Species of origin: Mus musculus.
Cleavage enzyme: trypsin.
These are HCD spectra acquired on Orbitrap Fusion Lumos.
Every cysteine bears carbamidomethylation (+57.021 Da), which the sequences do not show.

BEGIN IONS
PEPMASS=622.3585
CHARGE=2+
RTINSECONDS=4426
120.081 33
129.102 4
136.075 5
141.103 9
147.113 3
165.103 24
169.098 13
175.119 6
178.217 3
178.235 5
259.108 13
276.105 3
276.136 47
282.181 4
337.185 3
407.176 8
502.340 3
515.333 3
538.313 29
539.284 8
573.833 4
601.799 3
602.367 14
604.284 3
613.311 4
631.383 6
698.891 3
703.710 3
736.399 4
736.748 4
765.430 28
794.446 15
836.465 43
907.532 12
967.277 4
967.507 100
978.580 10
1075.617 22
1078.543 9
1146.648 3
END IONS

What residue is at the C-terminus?
Arginine [R].

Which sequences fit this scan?
PAPAIYETLIR - secure

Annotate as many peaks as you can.
Imm-Y (136.075) | a2 (141.103) | b2 (169.098) | y1 (175.119) | int(PAI) (282.181) | b4 (337.185) | y4 (502.340) | y9^2 (538.313) | y10^2 (573.833) | y5 (631.383) | y6 (794.446) | y7 (907.532) | y8 (978.580) | y9 (1075.617) | y10 (1146.648)

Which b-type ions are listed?
b2 and b4.

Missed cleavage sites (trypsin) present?
No missed sites.

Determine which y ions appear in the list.
y1, y4, y5, y6, y7, y8, y9 and y10.